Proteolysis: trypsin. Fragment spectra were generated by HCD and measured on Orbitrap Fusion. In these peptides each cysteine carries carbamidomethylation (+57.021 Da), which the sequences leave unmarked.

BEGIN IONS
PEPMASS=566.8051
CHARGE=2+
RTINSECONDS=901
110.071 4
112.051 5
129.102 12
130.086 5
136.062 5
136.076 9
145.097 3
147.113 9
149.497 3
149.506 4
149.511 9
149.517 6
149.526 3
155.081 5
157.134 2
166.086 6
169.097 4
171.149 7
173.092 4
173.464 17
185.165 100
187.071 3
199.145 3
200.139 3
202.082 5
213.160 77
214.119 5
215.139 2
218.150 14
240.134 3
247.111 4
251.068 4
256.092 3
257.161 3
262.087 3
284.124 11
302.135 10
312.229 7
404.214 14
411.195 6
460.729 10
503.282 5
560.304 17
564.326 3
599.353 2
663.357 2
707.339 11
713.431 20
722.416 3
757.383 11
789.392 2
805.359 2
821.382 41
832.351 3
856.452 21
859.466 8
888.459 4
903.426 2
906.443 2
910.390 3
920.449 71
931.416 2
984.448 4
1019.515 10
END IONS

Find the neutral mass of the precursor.
1131.596 Da, i.e. (m/z − 1.00728) × 2.

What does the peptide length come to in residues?
11 amino acid residues.

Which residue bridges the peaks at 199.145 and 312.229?
The two peaks differ by 113.084; this matches leucine or isoleucine (L/I), residue mass 113.084.

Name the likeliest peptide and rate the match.
VVINM(ox)GVGEAK
ID confidence: secure, 99%

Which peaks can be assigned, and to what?
y1 147.113, y2 218.150, y4 404.214, y5 503.282, y6 560.304, y7 707.339, y8 821.382, y8++ 411.195, b2 199.145, b3 312.229, y1-H2O 129.102, y1-NH3 130.086, y2-H2O 200.139, y8-CH4SO 757.383, b8-CH4SO 722.416, a2 171.149, GVG internal 214.119

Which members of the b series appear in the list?
b2 and b3.